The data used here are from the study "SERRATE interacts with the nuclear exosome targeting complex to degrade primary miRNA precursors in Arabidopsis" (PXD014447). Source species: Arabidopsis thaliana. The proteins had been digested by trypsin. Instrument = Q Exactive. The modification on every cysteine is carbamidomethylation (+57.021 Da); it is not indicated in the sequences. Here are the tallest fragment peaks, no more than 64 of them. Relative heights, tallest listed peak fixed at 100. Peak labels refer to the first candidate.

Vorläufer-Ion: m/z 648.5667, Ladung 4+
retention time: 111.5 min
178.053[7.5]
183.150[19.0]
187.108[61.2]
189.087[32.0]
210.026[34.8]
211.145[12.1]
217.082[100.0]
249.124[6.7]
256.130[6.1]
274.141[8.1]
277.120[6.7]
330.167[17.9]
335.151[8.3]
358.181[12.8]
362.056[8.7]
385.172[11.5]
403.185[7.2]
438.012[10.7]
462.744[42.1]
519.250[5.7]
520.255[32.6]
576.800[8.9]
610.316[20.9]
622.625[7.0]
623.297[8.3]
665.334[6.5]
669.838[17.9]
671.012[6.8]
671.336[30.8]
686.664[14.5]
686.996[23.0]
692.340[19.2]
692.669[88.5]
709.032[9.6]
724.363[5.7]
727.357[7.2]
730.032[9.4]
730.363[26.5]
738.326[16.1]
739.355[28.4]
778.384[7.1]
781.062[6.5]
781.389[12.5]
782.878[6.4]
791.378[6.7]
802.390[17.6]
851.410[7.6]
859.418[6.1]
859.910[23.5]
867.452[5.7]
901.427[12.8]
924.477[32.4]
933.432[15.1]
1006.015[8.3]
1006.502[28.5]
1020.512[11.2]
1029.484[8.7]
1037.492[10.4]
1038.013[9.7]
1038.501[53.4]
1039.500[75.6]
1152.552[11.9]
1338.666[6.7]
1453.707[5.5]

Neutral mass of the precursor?
By the relation M = (m/z − 1.00728) × 4, M is 2590.238 Da.

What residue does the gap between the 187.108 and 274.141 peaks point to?
The match is serine (S): gap 87.033, residue mass 87.032.

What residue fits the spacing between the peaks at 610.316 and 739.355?
A gap of 129.039 fits glutamate (E), residue mass 129.043.

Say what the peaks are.
y2 +CR (335.151), y4 +FK (610.316), y5 +E (739.355), y6 +K (867.452), y7 +G (924.477), y7(2+) (462.744), y8 +N(deam) (1039.500), y8(2+) (520.255), y9(2+) +L (576.800), y10 +W (1338.666), y10(2+) (669.838), y11 +D (1453.707), y11(2+) (727.357), y12(2+) +Q (791.378), y13(2+) +H (859.910), y14(2+) +M(ox) (933.432), y14(3+) (622.625), y16(2+) +PI (1038.501), y16(3+) (692.669), y17(3+) +L (730.363), y19(3+) +SE (802.390), b2 +SV (187.108), b3 +S (274.141), b4 +E (403.185), y12-NH3(2+) (782.878), y13-NH3(2+) (851.410), y14-CH4SO(2+) (901.427), y16-CH4SO(2+) (1006.502), y16-H2O(2+) (1029.484), b3-H2O (256.130), b4-H2O (385.172), int LP-CO (183.150), int SE-CO (189.087), int LP (211.145), int SE (217.082), int EF-CO (249.124), int EF (277.120), int SEL (330.167), int PIM(ox) (358.181), int PIM(ox)HQ (623.297), int PIM(ox)HQD (738.326)

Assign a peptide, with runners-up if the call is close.
SVSELPIM(ox)HQDWLN(deam)GKEFKCR
How sure: 0.95

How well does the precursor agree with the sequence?
Theoretical m/z = 648.5650, thus error = +2.6 ppm.

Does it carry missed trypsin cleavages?
The count is 2, after K16 and K19.

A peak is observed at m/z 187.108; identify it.
The peak at m/z 187.108 comes from b2, that is, the first 2 residues (SV), charge 1+.

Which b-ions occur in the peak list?
b2, b3 and b4.